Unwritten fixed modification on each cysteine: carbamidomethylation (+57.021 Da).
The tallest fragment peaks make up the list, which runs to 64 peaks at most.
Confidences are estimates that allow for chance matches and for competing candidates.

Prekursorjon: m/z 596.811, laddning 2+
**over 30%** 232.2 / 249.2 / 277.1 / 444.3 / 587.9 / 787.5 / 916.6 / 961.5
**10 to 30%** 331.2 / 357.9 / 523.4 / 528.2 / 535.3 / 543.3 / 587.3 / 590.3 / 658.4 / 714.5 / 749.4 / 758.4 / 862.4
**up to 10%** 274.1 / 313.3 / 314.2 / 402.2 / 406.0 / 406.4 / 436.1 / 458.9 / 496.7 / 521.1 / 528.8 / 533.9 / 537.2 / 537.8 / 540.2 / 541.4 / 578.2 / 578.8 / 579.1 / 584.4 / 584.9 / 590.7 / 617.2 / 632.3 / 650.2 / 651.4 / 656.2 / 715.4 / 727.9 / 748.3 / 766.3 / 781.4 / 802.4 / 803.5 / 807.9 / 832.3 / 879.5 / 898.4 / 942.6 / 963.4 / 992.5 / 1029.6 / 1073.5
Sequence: YLEEDVLVGR, 99%
Calculated monoisotopic mass: 1191.6136 Da
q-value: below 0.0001
Measured neutral mass: 1191.607 Da
Residues the ladder does not order: G9-R10
Fragment matches: {"y2+": 232.2, "a2+": 249.2, "b2+": 277.1, "y3-H2O+": 313.3, "y3-NH3+": 314.2, "y3+": 331.2, "b3+": 406.4, "y4+": 444.3, "y8++": 458.9, "b4+": 535.3, "y5+": 543.3, "parent-H2O++": 587.9, "b5-H2O+": 632.3, "b5+": 650.2, "b5+ isotope": 651.4, "y6+": 658.4, "b6+": 749.4, "y7+": 787.5, "b7+": 862.4, "y8-H2O+": 898.4, "y8+": 916.6, "b8+": 961.5, "y9+": 1029.6}

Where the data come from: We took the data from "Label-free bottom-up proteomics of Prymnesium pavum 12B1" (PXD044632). Biological source: Prymnesium parvum. Recorded for this sample: strain: 12B1; material: lyophilized cell pellet; extract: tryptic peptides (urea/SDS lysate). Proteolysis was carried out with trypsin. Measured on Orbitrap Fusion (CID). Expect fragment mass errors of up to 0.5 m/z.